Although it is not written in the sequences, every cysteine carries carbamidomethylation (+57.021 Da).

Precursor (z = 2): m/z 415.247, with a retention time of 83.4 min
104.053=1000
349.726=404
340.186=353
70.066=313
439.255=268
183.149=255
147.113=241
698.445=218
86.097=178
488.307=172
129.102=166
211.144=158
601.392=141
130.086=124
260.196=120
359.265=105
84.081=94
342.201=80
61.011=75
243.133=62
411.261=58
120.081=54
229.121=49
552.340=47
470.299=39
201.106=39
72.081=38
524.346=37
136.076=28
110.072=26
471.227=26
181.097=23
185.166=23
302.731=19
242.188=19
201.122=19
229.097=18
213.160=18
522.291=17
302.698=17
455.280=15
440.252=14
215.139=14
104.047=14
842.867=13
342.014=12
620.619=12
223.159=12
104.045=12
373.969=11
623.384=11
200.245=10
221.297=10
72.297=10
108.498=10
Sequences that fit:
- MPIEVLK (confidence 0.99)
Calculated monoisotopic mass: 828.4779 Da
Matched intensity: 89%
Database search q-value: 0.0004
Protein's organism: Caenorhabditis elegans
Precursor neutral mass: 828.479 Da
Stretches of unproven order: none
Annotated peaks: {"imm M": 104.05, "y6 2+": 349.73, "internal-PIE": 340.19, "imm P": 70.07, "internal-PIEV": 439.26, "internal-PI-CO": 183.15, "y1": 147.11, "y6": 698.45, "imm L/I": 86.10, "y4": 488.31, "y1-H2O": 129.10, "internal-PI": 211.14, "y5": 601.39, "y1-NH3": 130.09, "y2": 260.20, "y3": 359.27, "imm K-NH3": 84.08, "internal-IEV": 342.20, "internal-IE": 243.13, "internal-PIEVL": 552.34, "y4-H2O": 470.30, "a2": 201.11, "imm V": 72.08, "b4": 471.23, "internal-VL-CO": 185.17, "y2-H2O": 242.19, "internal-VL": 213.16, "internal-IE-CO": 215.14}

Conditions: Organisms in this study: Caenorhabditis elegans and Homo sapiens. Digested with trypsin. Setup: Q Exactive HF, HCD.